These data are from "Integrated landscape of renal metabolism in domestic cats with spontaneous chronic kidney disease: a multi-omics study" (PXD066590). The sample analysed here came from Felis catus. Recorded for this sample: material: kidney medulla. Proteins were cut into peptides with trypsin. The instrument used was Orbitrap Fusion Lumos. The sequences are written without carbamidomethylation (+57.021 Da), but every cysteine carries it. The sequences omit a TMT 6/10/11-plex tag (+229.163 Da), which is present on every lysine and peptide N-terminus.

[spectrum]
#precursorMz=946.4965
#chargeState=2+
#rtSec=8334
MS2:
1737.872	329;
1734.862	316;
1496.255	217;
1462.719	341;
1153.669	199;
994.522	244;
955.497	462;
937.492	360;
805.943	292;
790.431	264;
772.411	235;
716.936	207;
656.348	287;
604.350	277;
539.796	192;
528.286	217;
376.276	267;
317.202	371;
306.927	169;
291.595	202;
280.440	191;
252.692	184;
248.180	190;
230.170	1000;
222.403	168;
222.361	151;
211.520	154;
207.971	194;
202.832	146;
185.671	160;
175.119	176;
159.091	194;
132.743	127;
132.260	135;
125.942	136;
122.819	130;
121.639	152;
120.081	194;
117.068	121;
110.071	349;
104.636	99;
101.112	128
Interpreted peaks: 175.119 -> y1 +R; 528.286 -> y6; 656.348 -> y7 +Q; 955.497 -> y10 +GLE; 1462.719 -> y14; 317.202 -> b1 +S; 604.350 -> b4 +LSS; 790.431 -> b5 +W; 937.492 -> b6 +F; 994.522 -> b7 +G; 772.411 -> b5-H2O; 120.081 -> immonium F; 159.091 -> immonium W; 230.170 -> tag ion
Candidate: SLSSWFGLEQPAAGGR
Conf.: confident, 99%
PTMs: only the fixed ones
Chemical formula: C82[13C]4H131N22[15N]O25
Mass error: -0.3 ppm
Share of listed intensity explained: 47%
Bond coverage: 9 of 15
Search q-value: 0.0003
Protein: BSD domain-containing protein (SYAP1, A0ABI7W1V5)
Residues the ladder does not order: L8-E9, P11-G15